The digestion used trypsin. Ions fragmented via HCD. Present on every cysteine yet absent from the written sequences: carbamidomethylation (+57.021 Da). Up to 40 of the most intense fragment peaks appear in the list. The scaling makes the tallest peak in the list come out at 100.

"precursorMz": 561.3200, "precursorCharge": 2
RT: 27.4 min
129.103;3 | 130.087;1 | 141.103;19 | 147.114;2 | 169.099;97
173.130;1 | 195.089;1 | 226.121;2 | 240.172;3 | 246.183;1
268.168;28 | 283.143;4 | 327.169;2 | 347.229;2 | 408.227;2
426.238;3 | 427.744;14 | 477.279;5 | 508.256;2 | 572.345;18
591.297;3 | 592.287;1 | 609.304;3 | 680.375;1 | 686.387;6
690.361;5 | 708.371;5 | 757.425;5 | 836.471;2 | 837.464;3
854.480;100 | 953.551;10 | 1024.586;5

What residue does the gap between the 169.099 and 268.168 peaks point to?
The two peaks differ by 99.069; this matches valine (V), residue mass 99.068.

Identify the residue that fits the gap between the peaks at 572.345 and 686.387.
A gap of 114.042 fits asparagine (N), residue mass 114.043.

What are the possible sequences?
- PAVPANPQTVK (probable)

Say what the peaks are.
m/z 129.10: y1-H2O
m/z 130.09: y1-NH3
m/z 141.10: a2
m/z 147.11: y1
m/z 169.10: b2
m/z 226.12: PQ internal
m/z 240.17: a3
m/z 246.18: y2
m/z 268.17: b3
m/z 283.14: PAN internal
m/z 327.17: PQT internal
m/z 347.23: y3
m/z 426.24: PQTV internal
m/z 427.74: y8++
m/z 477.28: y9++
m/z 508.26: PANPQ internal
m/z 572.35: y5
m/z 609.30: PANPQT internal
m/z 686.39: y6
m/z 757.43: y7
m/z 836.47: y8-H2O
m/z 854.48: y8
m/z 953.55: y9
m/z 1024.59: y10

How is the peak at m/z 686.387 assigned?
m/z 686.387 is assigned as y6, that is, the last 6 residues (NPQTVK), charge 1+.